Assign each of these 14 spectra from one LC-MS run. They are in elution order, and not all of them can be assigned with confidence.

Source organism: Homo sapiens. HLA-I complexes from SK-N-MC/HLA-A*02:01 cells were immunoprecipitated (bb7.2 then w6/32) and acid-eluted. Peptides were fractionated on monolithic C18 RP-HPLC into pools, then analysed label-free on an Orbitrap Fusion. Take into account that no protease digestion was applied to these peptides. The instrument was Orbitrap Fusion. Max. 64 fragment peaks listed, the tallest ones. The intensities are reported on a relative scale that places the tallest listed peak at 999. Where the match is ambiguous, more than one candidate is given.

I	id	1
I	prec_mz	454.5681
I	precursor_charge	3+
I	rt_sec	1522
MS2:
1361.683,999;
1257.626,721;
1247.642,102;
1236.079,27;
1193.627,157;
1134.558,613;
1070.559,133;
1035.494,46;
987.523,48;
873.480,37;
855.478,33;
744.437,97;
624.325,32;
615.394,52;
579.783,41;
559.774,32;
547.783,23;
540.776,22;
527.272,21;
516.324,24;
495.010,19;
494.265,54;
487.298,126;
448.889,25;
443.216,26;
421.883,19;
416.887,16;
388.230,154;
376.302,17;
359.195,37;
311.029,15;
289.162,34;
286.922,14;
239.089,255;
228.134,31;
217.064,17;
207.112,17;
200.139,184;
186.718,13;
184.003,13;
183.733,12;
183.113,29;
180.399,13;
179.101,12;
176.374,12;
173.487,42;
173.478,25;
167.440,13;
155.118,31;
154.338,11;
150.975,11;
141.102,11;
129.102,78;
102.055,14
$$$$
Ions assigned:
388.230  y3 +NRV
487.298  y4 +V
615.394  y5 +K
744.437  y6 +E
873.480  y7 +E
987.523  y8 +N
494.265  y8++
1134.558  y9 +M[Oxidation]
1247.642  y10 +I
624.325  y10++
228.134  b2 +NI
1070.559  y9-CH4SO
200.139  a2
448.889  prec-NH3+++
1361.683  prec
102.055  E immonium
Peptide: NIM[Oxidation]NEEKVNRV, 99%
Backbone bonds with an ion: 8 of 10 | Source protein: Ribosomal biogenesis factor (RBIS, Q8N0T1)

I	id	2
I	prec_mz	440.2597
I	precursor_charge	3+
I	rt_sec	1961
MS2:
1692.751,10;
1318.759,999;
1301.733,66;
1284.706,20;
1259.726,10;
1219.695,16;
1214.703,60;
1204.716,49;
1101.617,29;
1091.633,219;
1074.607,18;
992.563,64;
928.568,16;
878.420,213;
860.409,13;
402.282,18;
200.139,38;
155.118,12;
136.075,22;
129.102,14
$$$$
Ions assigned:
402.282  y3 +KRV
928.568  y7
1091.633  y8 +Y
1204.716  y9 +L
1074.607  y8-NH3
200.139  a2
1318.759  prec
136.075  Y immonium
Peptide: NLYREQIKRV, 90%
Backbone bonds with an ion: 4 of 9 | Source protein: GTPase NRas (NRAS, P01111)

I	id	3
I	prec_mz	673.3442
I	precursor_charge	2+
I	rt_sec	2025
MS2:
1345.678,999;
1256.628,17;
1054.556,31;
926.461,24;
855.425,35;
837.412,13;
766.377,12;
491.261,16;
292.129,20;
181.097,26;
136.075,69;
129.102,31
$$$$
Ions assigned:
855.425  y7
926.461  y8 +A
1054.556  y9 +K
292.129  b2 +YQ
491.261  b4 +KA
1256.628  b10
837.412  y7-H2O
1345.678  prec
136.075  Y immonium
Peptide: YQKAPTKEFYA, 90%
Backbone bonds with an ion: 4 of 10 | Source protein: Syndecan-2 (SDC2, P34741)

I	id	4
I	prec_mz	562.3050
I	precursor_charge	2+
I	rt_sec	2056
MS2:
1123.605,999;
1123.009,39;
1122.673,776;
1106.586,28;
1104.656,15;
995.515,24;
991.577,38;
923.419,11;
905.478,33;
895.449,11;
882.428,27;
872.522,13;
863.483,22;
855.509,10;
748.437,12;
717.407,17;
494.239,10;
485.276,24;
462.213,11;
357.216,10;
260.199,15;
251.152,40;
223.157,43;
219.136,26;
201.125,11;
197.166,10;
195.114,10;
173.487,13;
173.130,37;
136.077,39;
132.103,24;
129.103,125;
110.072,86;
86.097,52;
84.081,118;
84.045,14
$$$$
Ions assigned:
132.103  y1 +L
219.136  y2 +S
882.428  y7
995.515  y8 +L
357.216  b3 +KLD
905.478  b7
201.125  y2-H2O
1123.605  prec
84.045  E-H2O immonium
84.081  K-NH3 immonium
86.097  L/I immonium
136.077  Y immonium
Peptide: KLDKQYESL, 90%
Backbone bonds with an ion: 5 of 8 | Source protein: Disintegrin and metalloproteinase domain-containing protein 17 (ADAM17, P78536)
Another precursor seems to contribute: HLQDKIQKL [z=2] - b2 251.152, y2 260.199, b4 494.239, b7 863.483, y7 872.522, b8 991.577

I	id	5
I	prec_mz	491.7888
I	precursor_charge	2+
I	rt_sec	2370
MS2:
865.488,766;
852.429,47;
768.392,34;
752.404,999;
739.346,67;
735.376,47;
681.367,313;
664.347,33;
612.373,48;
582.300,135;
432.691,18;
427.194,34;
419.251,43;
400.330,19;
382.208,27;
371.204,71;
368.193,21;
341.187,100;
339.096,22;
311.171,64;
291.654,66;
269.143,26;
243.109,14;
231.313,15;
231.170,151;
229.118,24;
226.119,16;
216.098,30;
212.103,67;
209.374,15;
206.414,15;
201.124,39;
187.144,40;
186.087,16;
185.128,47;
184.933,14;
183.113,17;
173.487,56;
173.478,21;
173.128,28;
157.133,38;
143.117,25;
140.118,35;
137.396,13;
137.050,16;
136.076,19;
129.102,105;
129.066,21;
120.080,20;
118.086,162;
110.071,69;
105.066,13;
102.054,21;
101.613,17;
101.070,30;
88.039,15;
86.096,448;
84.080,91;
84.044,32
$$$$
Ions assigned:
118.086  y1 +V
231.170  y2 +L
612.373  y6
371.204  b3 +KQN
582.300  b5 +PN
291.654  b5++
681.367  b6 +V
341.187  b6++
752.404  b7 +A
865.488  b8 +L
226.119  b4-NH3++
664.347  b6-NH3
735.376  b7-NH3
368.193  b7-NH3++
157.133  int(AL-CO)
185.128  int(AL)
212.103  int(NP)
243.109  int(QN)
311.171  int(PNV)
382.208  int(PNVA)
84.044  Q-NH3 immonium
84.080  K-NH3 immonium
86.096  L/I immonium
101.070  Q immonium
Peptide: KQNPNVALV, 99%
Backbone bonds with an ion: 5 of 8 | Source protein: Phospholipase ABHD3 (ABHD3, Q8WU67)

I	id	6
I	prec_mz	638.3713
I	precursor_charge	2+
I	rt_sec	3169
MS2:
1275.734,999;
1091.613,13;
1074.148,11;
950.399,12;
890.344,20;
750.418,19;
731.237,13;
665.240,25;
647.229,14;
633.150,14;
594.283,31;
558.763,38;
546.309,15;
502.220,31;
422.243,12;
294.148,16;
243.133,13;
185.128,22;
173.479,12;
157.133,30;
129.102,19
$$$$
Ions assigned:
294.148  y2 +KM[Oxidation]
422.243  y3 +K
750.418  y6 +LSQ
1091.613  y9 +LEV
546.309  y9++
185.128  b2 +AL
157.133  a2
1275.734  prec
Peptide: ALLEVLSQKKM[Oxidation], 90%
Backbone bonds with an ion: 4 of 10 | Source protein: Filamin-A (FLNA, P21333)

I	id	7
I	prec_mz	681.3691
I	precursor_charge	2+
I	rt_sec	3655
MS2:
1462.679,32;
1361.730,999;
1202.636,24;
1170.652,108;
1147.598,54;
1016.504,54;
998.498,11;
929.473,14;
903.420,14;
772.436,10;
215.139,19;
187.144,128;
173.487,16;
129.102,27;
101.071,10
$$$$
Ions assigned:
1147.598  y9
215.139  b2 +TI
187.144  a2
1361.730  prec
Peptide: TIDESKKEWLI, 60%

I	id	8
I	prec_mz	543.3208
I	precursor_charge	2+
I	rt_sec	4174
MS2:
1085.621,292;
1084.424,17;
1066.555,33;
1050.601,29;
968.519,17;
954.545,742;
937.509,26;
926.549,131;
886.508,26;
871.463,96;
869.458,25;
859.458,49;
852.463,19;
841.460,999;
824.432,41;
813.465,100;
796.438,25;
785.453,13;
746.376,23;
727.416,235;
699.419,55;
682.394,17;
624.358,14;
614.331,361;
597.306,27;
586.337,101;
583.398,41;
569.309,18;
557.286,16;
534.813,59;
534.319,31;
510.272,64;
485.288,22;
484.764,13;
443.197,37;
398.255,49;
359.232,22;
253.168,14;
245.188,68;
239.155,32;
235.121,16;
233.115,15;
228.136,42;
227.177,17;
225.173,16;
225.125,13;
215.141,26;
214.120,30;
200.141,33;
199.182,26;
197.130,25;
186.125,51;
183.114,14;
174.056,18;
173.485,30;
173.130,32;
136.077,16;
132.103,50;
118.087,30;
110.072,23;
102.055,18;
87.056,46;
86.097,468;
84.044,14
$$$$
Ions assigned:
132.103  y1 +L
245.188  y2 +L
359.232  y3 +N
398.255  b3 +RLQ
485.288  b4 +S
614.331  b5 +E
727.416  b6 +I
841.460  b7 +N
954.545  b8 +L
227.177  y2-H2O
253.168  b2-NH3
597.306  b5-NH3
824.432  b7-NH3
586.337  a5
699.419  a6
813.465  a7
926.549  a8
534.319  prec-H2O++
534.813  prec-NH3++
200.141  int(IN-CO)
228.136  int(IN)
84.044  E-H2O immonium
86.097  L/I immonium
87.056  N immonium
102.055  E immonium
Peptide: RLQSEINLL, 99%
Backbone bonds with an ion: 6 of 8 | Source protein: Centrosomal protein of 120 kDa (CEP120, Q8N960)

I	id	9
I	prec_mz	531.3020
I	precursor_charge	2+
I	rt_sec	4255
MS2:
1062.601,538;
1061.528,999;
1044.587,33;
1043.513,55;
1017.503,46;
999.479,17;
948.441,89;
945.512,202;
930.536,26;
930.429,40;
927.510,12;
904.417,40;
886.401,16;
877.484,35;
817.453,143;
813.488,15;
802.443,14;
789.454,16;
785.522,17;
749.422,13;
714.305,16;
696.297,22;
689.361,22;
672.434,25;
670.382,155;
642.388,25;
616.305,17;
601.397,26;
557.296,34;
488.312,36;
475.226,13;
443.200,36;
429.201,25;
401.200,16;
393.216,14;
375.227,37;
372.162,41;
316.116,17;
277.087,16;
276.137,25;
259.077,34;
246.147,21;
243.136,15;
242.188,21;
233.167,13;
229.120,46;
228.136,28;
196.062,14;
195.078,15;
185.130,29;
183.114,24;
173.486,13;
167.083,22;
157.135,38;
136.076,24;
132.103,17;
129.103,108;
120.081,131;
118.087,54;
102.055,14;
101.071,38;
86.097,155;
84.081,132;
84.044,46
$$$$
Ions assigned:
118.087  y1 +V
375.227  y3 +KE
488.312  y4 +L
601.397  y5 +I
672.434  y6 +A
785.522  y7 +L
277.087  b2 +EM[Oxidation]
229.120  y2-H2O
259.077  b2-H2O
372.162  b3-H2O
443.200  b4-H2O
102.055  a1
84.044  E-H2O immonium
84.081  K-NH3 immonium
86.097  L/I immonium
Peptide: EM[Oxidation]LAILKEV, 90%
Backbone bonds with an ion: 6 of 8 | Source protein: Transcriptional regulator ATRX (ATRX, P46100)

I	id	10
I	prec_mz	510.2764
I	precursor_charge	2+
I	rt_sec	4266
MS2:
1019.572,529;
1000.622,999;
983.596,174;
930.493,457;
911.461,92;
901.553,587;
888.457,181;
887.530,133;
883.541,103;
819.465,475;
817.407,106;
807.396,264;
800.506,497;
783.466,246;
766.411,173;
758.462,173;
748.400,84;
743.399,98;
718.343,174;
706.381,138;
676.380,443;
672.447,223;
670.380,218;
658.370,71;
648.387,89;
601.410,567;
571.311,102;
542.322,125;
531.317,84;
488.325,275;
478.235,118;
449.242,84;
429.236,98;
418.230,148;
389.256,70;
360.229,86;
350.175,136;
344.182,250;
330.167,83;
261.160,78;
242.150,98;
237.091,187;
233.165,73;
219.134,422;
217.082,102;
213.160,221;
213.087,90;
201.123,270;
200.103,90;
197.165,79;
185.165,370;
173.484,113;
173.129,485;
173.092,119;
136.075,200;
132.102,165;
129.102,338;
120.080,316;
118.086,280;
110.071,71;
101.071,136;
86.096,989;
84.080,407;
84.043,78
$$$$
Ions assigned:
237.091  y2 +M[Oxidation]A
350.175  y3 +L
478.235  y4 +Q
807.396  y7 +SEI
213.160  b2 +LV
429.236  b4 +SE
542.322  b5 +I
670.380  b6 +Q
783.466  b7 +L
930.493  b8 +M[Oxidation]
173.092  y2-CH4SO
743.399  y7-CH4SO
888.457  y8-H2O
185.165  a2
330.167  int(SEI)
86.096  L/I immonium
101.071  Q immonium
Peptide: LVSEIQLM[Oxidation]A, 65% or IDSLLQMTV, 30%
Another sequence also explains some of the peaks.

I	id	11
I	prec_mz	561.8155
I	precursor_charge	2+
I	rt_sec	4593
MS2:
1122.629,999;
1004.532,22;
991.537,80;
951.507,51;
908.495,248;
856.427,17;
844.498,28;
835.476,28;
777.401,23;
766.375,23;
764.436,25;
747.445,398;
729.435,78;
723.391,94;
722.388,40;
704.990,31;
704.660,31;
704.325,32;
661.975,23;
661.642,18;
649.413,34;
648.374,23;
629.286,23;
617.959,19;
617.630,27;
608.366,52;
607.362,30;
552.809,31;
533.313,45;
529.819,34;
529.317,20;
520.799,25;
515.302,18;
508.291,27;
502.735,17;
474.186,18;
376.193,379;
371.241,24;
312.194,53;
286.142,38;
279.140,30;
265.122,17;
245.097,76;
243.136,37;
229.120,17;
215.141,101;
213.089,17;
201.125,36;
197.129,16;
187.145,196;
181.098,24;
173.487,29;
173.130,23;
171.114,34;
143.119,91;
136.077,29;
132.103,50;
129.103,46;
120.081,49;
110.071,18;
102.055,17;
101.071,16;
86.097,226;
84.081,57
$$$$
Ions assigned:
132.103  y1 +L
279.140  y2 +M[Oxidation]
376.193  y3 +P
908.495  y8
215.141  b2 +TL
648.374  b6
747.445  b7 +V
844.498  b8 +P
991.537  b9 +M[Oxidation]
312.194  y3-CH4SO
197.129  b2-H2O
529.317  b5-H2O
729.435  b7-H2O
187.145  a2
529.819  prec-CH4SO++
552.809  prec-H2O++
1122.629  prec
173.130  int(TV-CO)
201.125  int(TV)
245.097  int(PM[Oxidation])
84.081  K-NH3 immonium
86.097  L/I immonium
120.081  F immonium
Peptide: TLGKFTVPM[Oxidation]L, 99%
Backbone bonds with an ion: 5 of 9 | Source protein: X-ray repair cross-complementing protein 6 (XRCC6, P12956)
Another precursor seems to contribute: GLDIDGIYRV [z=2] - b2 171.114, b3 286.142, y5 607.362, y6 722.388, y7 835.476

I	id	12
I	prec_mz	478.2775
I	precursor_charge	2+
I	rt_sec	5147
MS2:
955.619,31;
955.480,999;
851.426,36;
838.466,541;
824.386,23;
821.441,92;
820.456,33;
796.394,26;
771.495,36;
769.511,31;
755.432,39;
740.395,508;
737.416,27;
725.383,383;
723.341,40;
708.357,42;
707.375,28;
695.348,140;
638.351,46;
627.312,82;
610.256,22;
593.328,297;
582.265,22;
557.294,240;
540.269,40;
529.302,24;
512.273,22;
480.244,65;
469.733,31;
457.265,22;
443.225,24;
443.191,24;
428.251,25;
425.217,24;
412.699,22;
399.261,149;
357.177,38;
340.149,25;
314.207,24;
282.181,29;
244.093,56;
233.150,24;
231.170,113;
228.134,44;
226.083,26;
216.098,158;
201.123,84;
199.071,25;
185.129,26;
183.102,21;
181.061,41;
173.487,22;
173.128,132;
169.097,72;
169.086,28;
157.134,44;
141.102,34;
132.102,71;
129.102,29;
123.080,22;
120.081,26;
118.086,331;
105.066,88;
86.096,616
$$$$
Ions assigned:
118.086  y1 +V
231.170  y2 +L
399.261  y4 +PA
755.432  y7 +LNE
201.123  b2 +SL
314.207  b3 +L
428.251  b4 +N
557.294  b5 +E
725.383  b7 +PA
838.466  b8 +L
737.416  y7-H2O
540.269  b5-NH3
707.375  b7-H2O
708.357  b7-NH3
820.456  b8-H2O
821.441  b8-NH3
173.128  a2
529.302  a5
141.102  int(PA-CO)
157.134  int(AL-CO)
169.097  int(PA)
185.129  int(AL)
216.098  int(NE-CO)
226.083  int(NE-H2O)
228.134  int(LN)
244.093  int(NE)
282.181  int(PAL)
357.177  int(LNE)
86.096  L/I immonium
Peptide: SLLNEPALV, 99%
Backbone bonds with an ion: 6 of 8 | Source protein: TBC1 domain family member 8B (TBC1D8B, Q0IIM8)

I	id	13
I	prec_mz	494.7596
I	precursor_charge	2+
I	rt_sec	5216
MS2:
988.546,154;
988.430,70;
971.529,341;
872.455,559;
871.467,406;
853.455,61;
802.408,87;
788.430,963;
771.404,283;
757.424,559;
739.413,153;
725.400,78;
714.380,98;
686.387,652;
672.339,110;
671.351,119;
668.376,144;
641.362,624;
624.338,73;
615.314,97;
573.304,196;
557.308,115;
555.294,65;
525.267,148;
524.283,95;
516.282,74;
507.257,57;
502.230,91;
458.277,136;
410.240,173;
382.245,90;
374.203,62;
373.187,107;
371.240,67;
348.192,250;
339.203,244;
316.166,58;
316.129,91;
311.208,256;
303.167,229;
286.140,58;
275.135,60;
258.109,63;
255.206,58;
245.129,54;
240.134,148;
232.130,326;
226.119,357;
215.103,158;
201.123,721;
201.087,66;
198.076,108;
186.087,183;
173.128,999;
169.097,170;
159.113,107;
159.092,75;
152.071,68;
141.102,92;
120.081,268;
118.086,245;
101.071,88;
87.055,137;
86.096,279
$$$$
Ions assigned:
275.135  y3 +GQA
374.203  y4 +V
802.408  y7 +WEI
373.187  b3 +SVW
502.230  b4 +E
615.314  b5 +I
714.380  b6 +V
771.404  b7 +G
201.087  y2-NH3
258.109  y3-NH3
169.097  b2-H2O
159.113  a2
86.096  L/I immonium
101.071  Q immonium
159.092  W immonium
Peptide: SVWEIVGQA, 90%
Backbone bonds with an ion: 6 of 8 | Source protein: Voltage-dependent T-type calcium channel subunit alpha-1H (CACNA1H, O95180)
Another precursor seems to contribute: TVFPAGLANV [z=2] - y1 118.086, b2 201.123, y2 232.130, y3 303.167, b3 348.192, b5 516.282, b6 573.304, y7 641.362, b7 686.387, b8 757.424, y8 788.430, b9 871.467

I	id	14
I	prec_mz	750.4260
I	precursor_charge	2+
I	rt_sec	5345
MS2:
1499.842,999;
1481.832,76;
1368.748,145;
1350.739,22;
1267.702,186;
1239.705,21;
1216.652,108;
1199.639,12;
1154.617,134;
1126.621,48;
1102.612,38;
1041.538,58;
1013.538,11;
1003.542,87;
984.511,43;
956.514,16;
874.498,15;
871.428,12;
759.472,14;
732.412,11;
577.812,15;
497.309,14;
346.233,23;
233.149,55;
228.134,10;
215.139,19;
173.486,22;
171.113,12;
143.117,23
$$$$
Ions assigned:
233.149  y2 +TL
346.233  y3 +L
759.472  y7
874.498  y8 +D
1003.542  y9 +E
1102.612  y10 +V
1216.652  y11 +N
171.113  b2 +GL
497.309  b5 +INV
984.511  b9
1041.538  b10 +G
1154.617  b11 +I
577.812  b11++
1267.702  b12 +L
1368.748  b13 +T
215.139  y2-H2O
1350.739  b13-H2O
143.117  a2
956.514  a9
1013.538  a10
1126.621  a11
1239.705  a12
1499.842  prec
228.134  int(IN)
Peptide: GLINVEDRSGILTL, 99%
Backbone bonds with an ion: 11 of 13 | Source protein: Protein strawberry notch homolog 1 (SBNO1, A3KN83)